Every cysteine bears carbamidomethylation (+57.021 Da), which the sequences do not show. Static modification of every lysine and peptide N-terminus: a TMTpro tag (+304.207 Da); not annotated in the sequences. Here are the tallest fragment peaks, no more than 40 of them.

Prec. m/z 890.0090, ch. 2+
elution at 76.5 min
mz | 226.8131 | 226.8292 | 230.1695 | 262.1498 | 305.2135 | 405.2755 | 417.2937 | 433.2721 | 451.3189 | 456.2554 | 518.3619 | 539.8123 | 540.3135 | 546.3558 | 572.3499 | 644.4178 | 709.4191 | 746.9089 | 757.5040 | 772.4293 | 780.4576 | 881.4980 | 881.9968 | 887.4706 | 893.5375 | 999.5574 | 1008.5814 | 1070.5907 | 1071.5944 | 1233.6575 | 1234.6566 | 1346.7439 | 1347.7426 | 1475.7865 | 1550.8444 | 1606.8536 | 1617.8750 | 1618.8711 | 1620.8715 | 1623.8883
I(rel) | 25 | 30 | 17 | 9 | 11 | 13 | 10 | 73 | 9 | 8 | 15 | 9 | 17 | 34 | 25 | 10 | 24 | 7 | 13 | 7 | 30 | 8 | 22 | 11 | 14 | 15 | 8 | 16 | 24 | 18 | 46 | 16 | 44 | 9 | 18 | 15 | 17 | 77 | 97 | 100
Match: QIYALNAEVNALR (confidence 99%)
PTMs: only the fixed ones
Formula: C73[13C]7H132N20[15N]2O23
Calculated monoisotopic mass: 1778.0011 Da
Error: +1.3 ppm
Matched intensity: 34%
Bonds covered: 7 of 12
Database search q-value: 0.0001
Organism: Bdellovibrio bacteriovorus
Observed mass: 1778.003 Da
Ions assigned: 572.3499 y5, 772.4293 y7, 999.5574 y9, 1070.5907 y10, 1233.6575 y11, 1346.7439 y12, 433.2721 b1, 546.3558 b2, 709.4191 b3, 780.4576 b4, 893.5375 b5, 456.2554 y4-NH3, 405.2755 a1, 518.3619 a2, 881.4980 p-NH3++, 305.2135 cleaved tag

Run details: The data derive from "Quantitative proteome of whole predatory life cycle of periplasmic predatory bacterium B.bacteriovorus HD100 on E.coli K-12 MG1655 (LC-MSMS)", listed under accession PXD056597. The sample analysed here came from Bdellovibrio bacteriovorus HD100. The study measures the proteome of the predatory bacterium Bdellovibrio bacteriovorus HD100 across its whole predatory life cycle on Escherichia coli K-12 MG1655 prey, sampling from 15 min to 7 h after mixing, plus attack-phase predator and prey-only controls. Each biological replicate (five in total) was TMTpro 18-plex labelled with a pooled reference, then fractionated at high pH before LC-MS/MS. The sample: strain: HD100 and K-12 MG1655; material: cell pellet; genotype: wild type; medium: Ca/HEPES buffer. Peptides were generated by digestion with trypsin. Analysis was carried out on Orbitrap Fusion Lumos.